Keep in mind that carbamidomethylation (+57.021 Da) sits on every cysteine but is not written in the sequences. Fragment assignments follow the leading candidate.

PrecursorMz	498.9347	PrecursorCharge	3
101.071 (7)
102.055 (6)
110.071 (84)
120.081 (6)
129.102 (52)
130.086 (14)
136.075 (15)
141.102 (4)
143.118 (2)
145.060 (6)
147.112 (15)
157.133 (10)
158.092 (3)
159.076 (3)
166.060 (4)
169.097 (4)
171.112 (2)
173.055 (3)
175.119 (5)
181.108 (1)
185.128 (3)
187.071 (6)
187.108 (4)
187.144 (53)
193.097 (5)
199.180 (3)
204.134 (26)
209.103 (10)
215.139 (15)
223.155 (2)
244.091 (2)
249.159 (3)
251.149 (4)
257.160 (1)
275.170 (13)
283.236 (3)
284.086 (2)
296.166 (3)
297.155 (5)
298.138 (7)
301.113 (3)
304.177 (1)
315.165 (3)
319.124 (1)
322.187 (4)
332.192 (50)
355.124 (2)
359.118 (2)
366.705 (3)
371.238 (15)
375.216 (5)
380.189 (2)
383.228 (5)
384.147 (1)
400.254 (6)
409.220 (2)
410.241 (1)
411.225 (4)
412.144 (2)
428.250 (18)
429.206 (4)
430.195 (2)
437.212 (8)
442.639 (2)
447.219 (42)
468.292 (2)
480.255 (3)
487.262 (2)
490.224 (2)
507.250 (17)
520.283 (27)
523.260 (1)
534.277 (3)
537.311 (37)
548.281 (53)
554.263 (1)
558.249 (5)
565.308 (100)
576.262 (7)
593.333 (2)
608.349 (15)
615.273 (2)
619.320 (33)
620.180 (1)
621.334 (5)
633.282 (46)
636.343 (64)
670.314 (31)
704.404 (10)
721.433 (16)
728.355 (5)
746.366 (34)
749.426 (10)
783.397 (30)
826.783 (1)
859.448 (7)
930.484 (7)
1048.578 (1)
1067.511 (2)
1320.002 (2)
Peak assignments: y1+ +K 147.11, y2+ +G 204.13, y3+ +A 275.17, y4+ +G 332.19, y5+ +N(+0.98) 447.22, y6+ +E 576.26, y7+ +G 633.28, y8+ +L 746.37, y9+ +I 859.45, y10+ +A 930.48, y11++ +H 534.28, b3+ +KGE 315.17, b4+ +I 428.25, b5+ +H 565.31, b6+ +A 636.34, b7+ +I 749.43, b7++ 375.22, b10+ +LGE 1048.58, y1-H2O+ 129.10, y1-NH3+ 130.09, y2-NH3+ 187.11, y3-H2O+ 257.16, y5-NH3+ 430.20, y6-H2O+ 558.25, y7-H2O+ 615.27, y8-H2O+ 728.36, b2-NH3+ 169.10, b3-H2O+ 297.16, b3-NH3+ 298.14, b4-H2O+ 410.24, b4-NH3+ 411.23, b5-NH3+ 548.28, b6-NH3+ 619.32, b7-NH3++ 366.71, a4+ 400.25, a5+ 537.31, a6+ 608.35, a7+ 721.43, LG-CO internal 143.12, N(+0.98)G-CO internal 145.06, AI-CO internal 157.13, GE-CO internal 159.08, LG internal 171.11, N(+0.98)G internal 173.06, HA-CO internal 181.11, AI internal 185.13, GE internal 187.07, HA internal 209.10, IH-CO internal 223.16, N(+0.98)GA internal 244.09, IH internal 251.15, N(+0.98)GAG internal 301.11, IHA internal 322.19, GEN(+0.98)G internal 359.12, EIH internal 380.19, GEIH internal 437.21, imm(E) 102.06, imm(H) 110.07
Interpretation: KGEIHAILGEN(+0.98)GAGK (very likely); else KGEIHALLGEN(+0.98)GAGK (long shot)
The sequence fits with Ile and with Leu.
Modified residues: deamidation on N11 | Error: -1.0 ppm | Cleavages seen: 12 of 14 | Measured neutral mass: 1493.782 Da | Stretches of unproven order: K1-E3

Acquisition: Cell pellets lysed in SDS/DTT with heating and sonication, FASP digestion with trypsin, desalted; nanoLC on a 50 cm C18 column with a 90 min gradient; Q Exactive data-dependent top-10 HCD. Experimental condition: material: cell pellet. Peptides were produced with trypsin as the protease. Instrument for these spectra: Q Exactive.